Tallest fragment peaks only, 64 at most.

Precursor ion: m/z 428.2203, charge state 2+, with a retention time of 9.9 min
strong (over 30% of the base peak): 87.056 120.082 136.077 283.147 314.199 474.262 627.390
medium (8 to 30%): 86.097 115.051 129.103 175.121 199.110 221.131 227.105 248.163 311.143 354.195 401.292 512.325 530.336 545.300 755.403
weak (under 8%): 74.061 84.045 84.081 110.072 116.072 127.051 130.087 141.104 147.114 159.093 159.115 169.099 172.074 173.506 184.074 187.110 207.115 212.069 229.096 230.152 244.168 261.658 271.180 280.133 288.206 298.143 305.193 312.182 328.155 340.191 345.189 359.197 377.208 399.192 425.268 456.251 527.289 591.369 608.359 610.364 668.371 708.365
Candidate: FYAPETK
Estimated confidence: 99%
PTMs: none | Elemental formula: C41H58N8O12 | Bond coverage: 6 of 6 | Protein: Eukaryotic translation initiation factor 3 subunit B (PRT1, P06103) | Protein's organism: Saccharomyces cerevisiae | Precursor neutral mass: 854.426 Da | Residues whose order the peaks leave open: none
Peaks accounted for: 74.061 -> immonium T | 84.045 -> immonium E-H2O | 84.081 -> immonium K-NH3 | 120.082 -> immonium F | 129.103 -> y1-H2O | 130.087 -> y1-NH3 | 136.077 -> immonium Y | 141.104 -> int(AP-CO) | 147.114 -> y1 | 169.099 -> int(AP) | 199.110 -> int(PE-CO) | 227.105 -> int(PE) | 230.152 -> y2-H2O | 248.163 -> y2 | 280.133 -> int(APE-H2O) | 283.147 -> a2 | 298.143 -> int(APE) | 311.143 -> b2 | 328.155 -> int(PET) | 359.197 -> y3-H2O | 377.208 -> y3 | 399.192 -> int(APET) | 456.251 -> y4-H2O | 474.262 -> y4 | 527.289 -> y5-H2O | 545.300 -> y5 | 708.365 -> y6

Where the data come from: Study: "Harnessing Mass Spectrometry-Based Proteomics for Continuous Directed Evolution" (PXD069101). Material from Saccharomyces cerevisiae was analysed. Conditions of this sample: method: nano C18 LC, Orbitrap Fusion DDA, label-free. Cleavage enzyme: trypsin. These are HCD spectra.